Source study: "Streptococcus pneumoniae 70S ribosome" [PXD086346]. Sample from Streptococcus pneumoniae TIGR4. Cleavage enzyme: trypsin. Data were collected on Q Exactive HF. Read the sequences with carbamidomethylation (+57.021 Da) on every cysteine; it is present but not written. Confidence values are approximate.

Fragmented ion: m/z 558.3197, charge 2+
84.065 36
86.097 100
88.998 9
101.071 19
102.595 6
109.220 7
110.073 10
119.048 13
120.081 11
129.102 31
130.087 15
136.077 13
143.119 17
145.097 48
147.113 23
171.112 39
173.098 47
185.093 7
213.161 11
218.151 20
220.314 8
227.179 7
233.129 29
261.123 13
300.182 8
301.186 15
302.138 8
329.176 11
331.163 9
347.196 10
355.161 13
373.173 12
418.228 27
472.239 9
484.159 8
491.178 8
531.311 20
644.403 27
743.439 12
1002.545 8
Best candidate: LGSDVLIAEAK (near certain)
Formula: C49H86N12O17; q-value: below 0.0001; Taxon: Streptococcus pneumoniae
Annotated peaks:
- imm. L/I, 86.097
- y1-H2O, 129.102
- y1-NH3, 130.087
- a2, 143.119
- y1, 147.113
- b2, 171.112
- internal VL, 213.161
- y2, 218.151
- y3-H2O, 329.176
- y3, 347.196
- b4-H2O, 355.161
- b4, 373.173
- y4, 418.228
- b5, 472.239
- y5, 531.311
- y6, 644.403
- y10, 1002.545